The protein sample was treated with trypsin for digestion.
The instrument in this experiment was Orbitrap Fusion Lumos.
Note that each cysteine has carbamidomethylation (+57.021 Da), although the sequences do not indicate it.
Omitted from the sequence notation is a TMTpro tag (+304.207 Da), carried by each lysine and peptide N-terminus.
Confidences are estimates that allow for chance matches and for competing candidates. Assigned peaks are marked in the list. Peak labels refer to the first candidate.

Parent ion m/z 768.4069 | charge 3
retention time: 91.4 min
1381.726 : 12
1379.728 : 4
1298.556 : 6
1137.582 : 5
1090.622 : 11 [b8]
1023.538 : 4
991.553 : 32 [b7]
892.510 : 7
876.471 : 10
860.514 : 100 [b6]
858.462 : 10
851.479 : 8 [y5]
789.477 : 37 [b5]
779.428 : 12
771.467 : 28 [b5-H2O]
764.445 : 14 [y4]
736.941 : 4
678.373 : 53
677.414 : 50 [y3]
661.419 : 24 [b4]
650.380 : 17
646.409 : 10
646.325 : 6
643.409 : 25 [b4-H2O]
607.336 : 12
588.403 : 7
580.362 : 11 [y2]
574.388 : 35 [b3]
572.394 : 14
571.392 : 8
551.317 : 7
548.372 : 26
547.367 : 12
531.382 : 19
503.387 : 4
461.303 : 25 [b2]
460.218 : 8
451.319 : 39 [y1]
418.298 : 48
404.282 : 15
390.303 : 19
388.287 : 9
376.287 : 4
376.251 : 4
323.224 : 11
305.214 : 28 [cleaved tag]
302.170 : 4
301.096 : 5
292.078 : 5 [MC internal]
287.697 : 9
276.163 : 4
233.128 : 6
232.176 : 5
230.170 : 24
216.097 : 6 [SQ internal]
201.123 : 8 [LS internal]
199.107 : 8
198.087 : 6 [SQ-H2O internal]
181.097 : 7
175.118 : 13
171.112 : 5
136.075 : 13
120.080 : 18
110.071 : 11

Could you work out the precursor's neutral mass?
2302.199 Da, from (m/z − 1.00728) × 3.

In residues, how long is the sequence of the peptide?
Residue count: 16.

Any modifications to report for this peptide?
No reportable modification.

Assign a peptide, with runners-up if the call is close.
GVLSQAMVMCASSPEK
P(correct): 0.98
Likely interfering peptide: VM(+15.99)VELLGSYTEDNASQAR [z=3] - 175.12 y1 | 551.32 b2 | 646.33 y6 | 779.43 b4 | 892.51 b5 | 1298.56 y12